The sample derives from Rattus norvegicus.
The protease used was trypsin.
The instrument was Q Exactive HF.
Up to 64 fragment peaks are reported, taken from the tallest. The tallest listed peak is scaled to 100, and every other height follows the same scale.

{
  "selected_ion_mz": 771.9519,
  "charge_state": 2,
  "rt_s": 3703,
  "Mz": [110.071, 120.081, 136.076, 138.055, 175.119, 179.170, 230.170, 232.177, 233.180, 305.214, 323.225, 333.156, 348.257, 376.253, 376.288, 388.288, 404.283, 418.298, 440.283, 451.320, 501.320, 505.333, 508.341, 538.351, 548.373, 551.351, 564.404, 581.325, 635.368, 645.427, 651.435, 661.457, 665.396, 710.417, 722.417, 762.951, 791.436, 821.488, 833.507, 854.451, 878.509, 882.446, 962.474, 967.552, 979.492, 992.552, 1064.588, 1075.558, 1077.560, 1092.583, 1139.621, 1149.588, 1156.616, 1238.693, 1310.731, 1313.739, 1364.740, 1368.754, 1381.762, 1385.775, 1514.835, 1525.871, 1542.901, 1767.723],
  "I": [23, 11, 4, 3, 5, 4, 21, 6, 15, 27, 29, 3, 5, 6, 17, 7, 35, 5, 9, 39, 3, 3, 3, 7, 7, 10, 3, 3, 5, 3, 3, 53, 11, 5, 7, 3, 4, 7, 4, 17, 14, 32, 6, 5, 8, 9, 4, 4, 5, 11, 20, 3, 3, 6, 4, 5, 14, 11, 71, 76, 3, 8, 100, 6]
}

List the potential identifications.
(+304.21)-VFNGC(+57.02)PLK(+304.21)
Estimated probability: 99%

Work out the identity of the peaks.
451.320 -> y1, 564.404 -> y2, 661.457 -> y3, 821.488 -> y4, 878.509 -> y5, 992.552 -> y6, 1139.621 -> y7, 404.283 -> b1, 551.351 -> b2, 665.396 -> b3, 722.417 -> b4, 882.446 -> b5, 979.492 -> b6, 1092.583 -> b7, 962.474 -> b6-NH3, 1075.558 -> b7-NH3, 376.288 -> a1, 854.451 -> a5, 1064.588 -> a7, 762.951 -> precursor-H2O^2, 1542.901 -> precursor, 120.081 -> immonium F, 305.214 -> intact tag

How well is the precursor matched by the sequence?
Calculation gives m/z 771.9515, hence an error of +0.5 ppm.